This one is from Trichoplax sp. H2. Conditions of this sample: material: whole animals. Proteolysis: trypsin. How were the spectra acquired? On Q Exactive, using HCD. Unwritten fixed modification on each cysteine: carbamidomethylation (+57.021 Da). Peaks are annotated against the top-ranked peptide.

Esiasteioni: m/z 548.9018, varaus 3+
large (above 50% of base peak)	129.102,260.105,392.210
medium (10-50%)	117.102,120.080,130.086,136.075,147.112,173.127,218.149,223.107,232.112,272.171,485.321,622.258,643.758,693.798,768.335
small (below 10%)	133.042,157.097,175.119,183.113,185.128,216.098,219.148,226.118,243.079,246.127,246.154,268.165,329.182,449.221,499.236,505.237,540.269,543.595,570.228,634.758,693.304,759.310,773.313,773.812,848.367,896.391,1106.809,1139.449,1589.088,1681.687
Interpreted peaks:
y1 +K	147.112
y2 +A	218.149
y6	759.310
y10	1139.449
y10++	570.228
y11++ +F	643.758
y12++ +V	693.304
y13++ +C	773.313
b2 +VC	260.105
y1-H2O	129.102
y1-NH3	130.086
y3-H2O	329.182
y11-H2O++	634.758
a2	232.112
imm F	120.080
imm C(cam)	133.042
y13++ isotope	773.812
Best match: VCVFGDAHHCDEAK - 99%
Modifications: only the fixed ones
Elemental formula: C68H101N21O23S2
Calculated mass: 1643.6821 Da
Explained intensity: 51%
Cleavages seen: 7 of 13
From protein: Large ribosomal subunit protein uL1 (TRIADDRAFT_63100, B3RRK5)
Position in protein: 64-77
Neutral mass: 1643.684 Da
Residues the ladder does not order: G5-H8, H9-E12